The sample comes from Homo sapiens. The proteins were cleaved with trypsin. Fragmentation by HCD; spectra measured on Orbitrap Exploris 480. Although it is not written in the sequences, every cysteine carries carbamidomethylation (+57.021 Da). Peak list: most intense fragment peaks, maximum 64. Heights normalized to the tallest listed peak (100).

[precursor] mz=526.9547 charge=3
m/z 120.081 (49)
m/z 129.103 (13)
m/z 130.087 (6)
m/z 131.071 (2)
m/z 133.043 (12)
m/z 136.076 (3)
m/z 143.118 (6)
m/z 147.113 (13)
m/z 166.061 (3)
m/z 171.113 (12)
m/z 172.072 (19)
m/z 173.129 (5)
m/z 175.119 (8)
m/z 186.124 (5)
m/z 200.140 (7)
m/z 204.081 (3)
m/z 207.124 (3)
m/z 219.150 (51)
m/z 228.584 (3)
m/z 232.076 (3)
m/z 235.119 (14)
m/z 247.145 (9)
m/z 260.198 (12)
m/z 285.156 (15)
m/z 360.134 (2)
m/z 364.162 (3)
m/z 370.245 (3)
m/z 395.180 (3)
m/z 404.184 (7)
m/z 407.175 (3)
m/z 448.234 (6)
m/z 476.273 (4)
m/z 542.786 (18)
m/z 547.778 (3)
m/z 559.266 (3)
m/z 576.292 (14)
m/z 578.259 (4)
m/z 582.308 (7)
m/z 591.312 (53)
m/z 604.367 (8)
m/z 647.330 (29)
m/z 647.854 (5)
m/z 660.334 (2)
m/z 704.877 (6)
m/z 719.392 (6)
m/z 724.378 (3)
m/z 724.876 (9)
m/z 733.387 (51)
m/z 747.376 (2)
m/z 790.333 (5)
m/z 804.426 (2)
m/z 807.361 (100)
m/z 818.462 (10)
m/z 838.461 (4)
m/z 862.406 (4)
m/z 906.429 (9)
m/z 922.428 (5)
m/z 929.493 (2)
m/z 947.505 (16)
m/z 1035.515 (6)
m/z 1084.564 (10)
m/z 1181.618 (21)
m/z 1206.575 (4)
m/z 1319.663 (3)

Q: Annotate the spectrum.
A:
591.312  y10++
733.387  y13++
1181.618  y10+
172.072  int(GN)
542.786  y9++
947.505  y8+
285.156  b3+
235.119  int(PH)
129.103  y1-H2O+
147.113  y1+
260.198  y2+
171.113  b2+
818.462  y7+
1084.564  y9+
724.876  y13-NH3++
604.367  y5+
582.308  y10-H2O++
143.118  a2+
130.087  y1-NH3+
704.877  y12++
719.392  y6+
647.854  y11++
476.273  y4+
578.259  int(PHEVD)
207.124  int(PH-CO)
1319.663  b12+
724.378  y13-H2O++
364.162  int(PHE)
660.334  b12++
929.493  y8-H2O+

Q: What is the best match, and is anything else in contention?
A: {"IGNLPHEVDKSELK": "99%"}

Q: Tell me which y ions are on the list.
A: y1, y2, y4, y5, y6, y7, y8, y9, y10, y11, y12 and y13.

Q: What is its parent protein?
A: Ras GTPase-activating protein-binding protein 1 (G3BP1, Q13283), residues 344 to 357.

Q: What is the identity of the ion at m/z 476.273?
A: At m/z 476.273 the ion is y4+, which denotes the last 4 residues (SELK), charge 1+.

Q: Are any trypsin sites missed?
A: Missed after K10; count 1.